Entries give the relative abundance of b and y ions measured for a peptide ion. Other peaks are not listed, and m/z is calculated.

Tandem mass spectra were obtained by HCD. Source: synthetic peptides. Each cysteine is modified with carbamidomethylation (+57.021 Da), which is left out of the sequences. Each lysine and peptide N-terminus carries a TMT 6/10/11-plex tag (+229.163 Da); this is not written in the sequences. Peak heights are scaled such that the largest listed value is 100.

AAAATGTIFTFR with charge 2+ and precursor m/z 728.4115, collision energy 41
175.119|98 [y1] 301.207|100 [b1] 322.187|25 [y2] 372.244|83 [b2] 423.235|16 [y3]
443.282|76 [b3] 514.319|62 [b4] 570.303|18 [y4] 615.366|34 [b5] 672.388|56 [b6]
683.388|11 [y5] 773.435|100 [b7] 784.435|6 [y6] 841.457|15 [y7] 886.520|27 [b8]
942.504|16 [y8] 1013.541|22 [y9] 1033.588|12 [b9] 1084.579|27 [y10] 1134.636|3 [b10]
1155.616|38 [y11] 1281.704|9 [b11]

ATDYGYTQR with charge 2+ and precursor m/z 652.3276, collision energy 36
175.119|77 [y1] 301.207|20 [b1] 303.178|7 [y2] 402.255|11 [b2] 404.225|6 [y3]
517.282|100 [b3] 624.310|8 [y5] 680.345|16 [b4] 737.367|61 [b5] 787.373|69 [y6]
900.430|21 [b6] 1001.478|12 [b7] 1003.448|13 [y8]

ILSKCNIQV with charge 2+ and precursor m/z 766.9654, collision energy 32
246.145|5 [y2] 343.254|32 [b1] 359.229|1 [y3] 450.818|7 [b4²⁺] 456.338|16 [b2]
530.833|9 [b5²⁺] 543.370|5 [b3] 587.855|55 [b6²⁺] 644.397|73 [b7²⁺] 708.426|100 [b8²⁺]
900.628|2 [b4] 990.560|5 [y6] 1077.592|14 [y7] 1174.702|5 [b6] 1190.677|21 [y8]
1287.786|4 [b7]

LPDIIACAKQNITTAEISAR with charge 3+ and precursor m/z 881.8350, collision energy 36
175.119|26 [y1] 246.156|2 [y2] 333.188|7 [y3] 343.254|90 [b1] 446.272|19 [y4]
555.334|35 [b3] 575.315|2 [y5] 646.352|6 [y6] 668.418|13 [b4] 720.936|11 [b9²⁺]
747.400|11 [y7] 780.949|6 [y12²⁺] 781.502|9 [b5] 784.965|9 [b10²⁺] 816.468|8 [y13²⁺]
841.987|10 [b11²⁺] 848.447|15 [y8] 852.539|9 [b6] 896.483|15 [y14²⁺] 898.529|8 [b12²⁺]
932.001|16 [y15²⁺] 949.053|4 [b13²⁺] 961.531|9 [y9] 988.543|12 [y16²⁺] 999.577|5 [b14²⁺]
1045.085|28 [y17²⁺] 1075.574|15 [y10] 1099.616|18 [b16²⁺] 1102.599|6 [y18²⁺] 1151.125|100 [y19²⁺]
1156.158|4 [b17²⁺] 1203.633|12 [y11] 1235.193|7 [b19²⁺]

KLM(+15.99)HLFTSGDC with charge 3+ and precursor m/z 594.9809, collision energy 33
179.048|100 [y1] 294.075|21 [y2] 294.218|6 [b1²⁺] 350.760|4 [b2²⁺] 351.097|7 [y3]
424.277|6 [b3²⁺] 438.129|4 [y4] 492.807|54 [b4²⁺] 539.177|3 [y5] 549.349|41 [b5²⁺]
587.428|5 [b1] 622.883|29 [b6²⁺] 673.407|11 [b7²⁺] 700.512|3 [b2] 716.923|5 [b8²⁺]
745.434|6 [b9²⁺] 802.947|33 [b10²⁺] 847.548|2 [b3]

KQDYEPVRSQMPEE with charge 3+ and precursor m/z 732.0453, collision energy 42
148.060|6 [y1] 277.103|4 [y2] 294.218|9 [b1²⁺] 358.247|6 [b2²⁺] 374.156|28 [y3]
415.760|100 [b3²⁺] 497.292|12 [b4²⁺] 505.196|4 [y4] 561.813|49 [b5²⁺] 587.428|8 [b1]
610.340|23 [b6²⁺] 659.874|14 [b7²⁺] 781.441|4 [b9²⁺] 830.514|16 [b3] 845.470|5 [b10²⁺]
876.388|3 [y7] 1072.509|18 [y9] 1122.620|11 [b5] 1364.615|12 [y11]

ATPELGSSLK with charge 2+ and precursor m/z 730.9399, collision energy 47
301.207|100 [b1] 376.276|41 [y1] 402.255|46 [b2] 489.360|11 [y2] 576.392|9 [y3]
628.350|21 [b4] 663.424|5 [y4] 720.445|12 [y5] 741.434|3 [b5] 798.456|4 [b6]
833.529|6 [y6] 885.488|3 [b7] 962.572|2 [y7] 1059.625|5 [y8]